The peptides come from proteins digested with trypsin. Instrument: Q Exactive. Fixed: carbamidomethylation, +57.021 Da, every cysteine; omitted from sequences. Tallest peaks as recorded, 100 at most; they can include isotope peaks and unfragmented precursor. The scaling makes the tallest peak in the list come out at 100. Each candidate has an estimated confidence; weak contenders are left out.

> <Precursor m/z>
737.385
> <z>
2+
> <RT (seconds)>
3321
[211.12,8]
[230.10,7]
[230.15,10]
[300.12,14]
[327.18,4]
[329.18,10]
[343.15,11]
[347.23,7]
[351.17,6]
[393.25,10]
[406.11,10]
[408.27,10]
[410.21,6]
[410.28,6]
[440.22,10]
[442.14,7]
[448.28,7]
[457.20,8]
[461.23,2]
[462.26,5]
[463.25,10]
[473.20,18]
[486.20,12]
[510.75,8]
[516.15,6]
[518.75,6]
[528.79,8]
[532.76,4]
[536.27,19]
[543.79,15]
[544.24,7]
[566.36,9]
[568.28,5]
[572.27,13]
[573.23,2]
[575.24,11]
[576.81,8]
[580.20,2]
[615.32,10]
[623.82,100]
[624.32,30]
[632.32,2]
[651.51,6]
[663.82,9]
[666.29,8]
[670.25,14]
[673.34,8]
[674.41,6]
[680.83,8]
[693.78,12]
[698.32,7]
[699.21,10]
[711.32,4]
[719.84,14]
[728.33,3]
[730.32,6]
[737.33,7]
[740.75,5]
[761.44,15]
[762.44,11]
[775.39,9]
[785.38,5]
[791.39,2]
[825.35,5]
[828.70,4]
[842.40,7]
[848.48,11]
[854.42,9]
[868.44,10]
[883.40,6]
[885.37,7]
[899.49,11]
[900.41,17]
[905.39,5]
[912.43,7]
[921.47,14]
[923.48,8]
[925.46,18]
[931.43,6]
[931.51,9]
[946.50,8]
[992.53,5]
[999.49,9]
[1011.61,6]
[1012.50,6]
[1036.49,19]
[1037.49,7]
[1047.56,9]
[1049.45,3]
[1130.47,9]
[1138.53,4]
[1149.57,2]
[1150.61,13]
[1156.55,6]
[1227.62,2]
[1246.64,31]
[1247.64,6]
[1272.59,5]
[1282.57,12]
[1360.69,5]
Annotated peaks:
- 230.15: y(2)-H2O
- 347.23: y(3)
- 461.23: y(8)(2+)
- 462.26: y(4)
- 486.20: internal PLDC
- 518.75: y(9)(2+)
- 536.27: b(5)-NH3
- 573.23: internal PLDCS
- 615.32: y(11)-NH3(2+)
- 623.82: y(11)(2+)
- 624.32: y(11)(2+) M+1
- 674.41: y(6)
- 680.83: y(12)(2+)
- 761.44: y(7)
- 762.44: y(7) M+1
- 921.47: y(8)
- 1012.50: b(9)
- 1036.49: y(9)
- 1037.49: y(9) M+1
- 1149.57: y(10)
- 1246.64: y(11)
- 1247.64: y(11) M+1
- 1360.69: y(12)
Top hit: INPLDCSLVDVTK
Conf.: 99%
Modified residues: only the fixed ones; Intensity explained: 35%; Bond coverage: 9 of 12; Neutral mass: 1472.755 Da; Residues the ladder does not order: L8-V9, V11-K13